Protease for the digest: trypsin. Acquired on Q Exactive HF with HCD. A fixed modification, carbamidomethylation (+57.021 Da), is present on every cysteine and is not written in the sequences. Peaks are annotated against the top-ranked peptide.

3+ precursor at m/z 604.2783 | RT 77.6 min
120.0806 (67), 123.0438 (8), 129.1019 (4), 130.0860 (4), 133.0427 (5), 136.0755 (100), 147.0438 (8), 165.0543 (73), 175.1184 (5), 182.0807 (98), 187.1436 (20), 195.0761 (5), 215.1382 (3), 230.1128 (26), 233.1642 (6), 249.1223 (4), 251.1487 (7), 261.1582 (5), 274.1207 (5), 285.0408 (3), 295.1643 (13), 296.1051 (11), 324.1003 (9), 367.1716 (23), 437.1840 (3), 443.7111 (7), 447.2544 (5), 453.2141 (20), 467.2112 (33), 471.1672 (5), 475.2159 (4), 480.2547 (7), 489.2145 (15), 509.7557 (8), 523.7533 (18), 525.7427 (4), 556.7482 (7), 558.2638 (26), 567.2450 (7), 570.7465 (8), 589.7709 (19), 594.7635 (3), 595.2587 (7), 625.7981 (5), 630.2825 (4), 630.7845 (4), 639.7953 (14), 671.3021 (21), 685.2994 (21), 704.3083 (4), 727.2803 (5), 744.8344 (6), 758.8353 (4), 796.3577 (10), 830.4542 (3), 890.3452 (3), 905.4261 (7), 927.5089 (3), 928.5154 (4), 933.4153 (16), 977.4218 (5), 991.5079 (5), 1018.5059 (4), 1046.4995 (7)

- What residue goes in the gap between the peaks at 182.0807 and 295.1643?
  Gap of 113.0836 observed, consistent with residue mass 113.0841 for leucine or isoleucine (L/I).

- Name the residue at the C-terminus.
  Tyrosine, Y.

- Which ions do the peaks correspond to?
  y1 +Y = 182.0807; y2 +L = 295.1643; b2 +TQ = 230.1128; b3 +H = 367.1716; b4 +L = 480.2547; b7 +SND = 796.3577; b8 +H = 933.4153; b8++ = 467.2112; b9 +I = 1046.4995; b9++ = 523.7533; b11++ +CY = 685.2994; b12++ +F = 758.8353; y8-H2O++ = 556.7482; b10-H2O++ = 594.7635; b10-NH3++ = 595.2587; a8 = 905.4261; a9 = 1018.5059; int(FL-CO) = 233.1642; int(HL) = 251.1487; int(FL) = 261.1582; int(IC) = 274.1207; int(CY-CO) = 296.1051; int(CY) = 324.1003; int(ICY) = 437.1840; int(CYF) = 471.1672; F immonium = 120.0806; C(cam) immonium = 133.0427; Y immonium = 136.0755

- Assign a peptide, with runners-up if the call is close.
  TQHLSNDHICYFLY - almost certain, 99%

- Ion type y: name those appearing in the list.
  y1 and y2.

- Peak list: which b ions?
  b2, b3, b4, b7, b8, b9, b11 and b12.